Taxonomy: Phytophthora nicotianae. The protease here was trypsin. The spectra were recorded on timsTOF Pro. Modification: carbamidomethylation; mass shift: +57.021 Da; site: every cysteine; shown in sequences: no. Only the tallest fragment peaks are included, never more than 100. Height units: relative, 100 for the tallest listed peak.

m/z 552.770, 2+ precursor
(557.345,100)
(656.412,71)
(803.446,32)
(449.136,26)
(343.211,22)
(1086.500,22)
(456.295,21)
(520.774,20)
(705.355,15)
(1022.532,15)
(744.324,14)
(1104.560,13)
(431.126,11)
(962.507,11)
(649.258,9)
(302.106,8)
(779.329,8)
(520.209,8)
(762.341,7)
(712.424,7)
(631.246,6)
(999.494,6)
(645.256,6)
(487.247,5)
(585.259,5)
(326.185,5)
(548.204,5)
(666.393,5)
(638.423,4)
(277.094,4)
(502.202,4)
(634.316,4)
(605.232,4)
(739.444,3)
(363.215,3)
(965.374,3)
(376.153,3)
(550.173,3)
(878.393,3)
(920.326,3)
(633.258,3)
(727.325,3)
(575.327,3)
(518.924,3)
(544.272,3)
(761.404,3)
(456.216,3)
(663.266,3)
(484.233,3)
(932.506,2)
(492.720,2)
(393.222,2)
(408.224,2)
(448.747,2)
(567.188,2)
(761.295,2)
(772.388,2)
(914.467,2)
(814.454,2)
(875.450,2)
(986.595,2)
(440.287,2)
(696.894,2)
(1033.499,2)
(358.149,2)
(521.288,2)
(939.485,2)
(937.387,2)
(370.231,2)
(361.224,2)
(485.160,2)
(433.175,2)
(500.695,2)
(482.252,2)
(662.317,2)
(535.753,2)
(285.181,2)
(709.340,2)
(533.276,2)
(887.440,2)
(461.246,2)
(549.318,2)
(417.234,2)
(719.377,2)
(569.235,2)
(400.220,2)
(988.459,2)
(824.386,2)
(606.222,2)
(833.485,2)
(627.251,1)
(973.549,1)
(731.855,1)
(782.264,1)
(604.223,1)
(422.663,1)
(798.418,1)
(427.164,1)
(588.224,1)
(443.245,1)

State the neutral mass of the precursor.
1103.525 Da, where the mass equals 2 times (m/z − 1.00728).

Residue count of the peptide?
Its length is 10 residues.

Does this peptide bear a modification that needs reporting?
Yes, the peptide carries oxidation on M4.

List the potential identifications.
#1 DGEM(+15.99)VTLPAR | 99%

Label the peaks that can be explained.
343.211 y3 +PAR
456.295 y4 +L
557.345 y5 +T
656.412 y6 +V
803.446 y7 +M(+15.99)
449.136 b4
548.204 b5 +V
649.258 b6 +T
762.341 b7 +L
326.185 y3-NH3
393.222 y7-H2O++
431.126 b4-H2O
585.259 b6-CH4SO
631.246 b6-H2O
744.324 b7-H2O
520.209 a5
520.774 prec-CH4SO++
376.153 internal-EM(+15.99)V
433.175 internal-GEM(+15.99)V
461.246 internal-M(+15.99)VTL

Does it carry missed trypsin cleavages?
Zero.

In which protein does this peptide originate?
P-type Ca(2+) transporter (L917_13045, W2KRL9), residues 136 to 145 (other genes whose proteins hold it: 3).

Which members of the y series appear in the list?
y3, y4, y5, y6 and y7.

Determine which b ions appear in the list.
b4, b5, b6 and b7.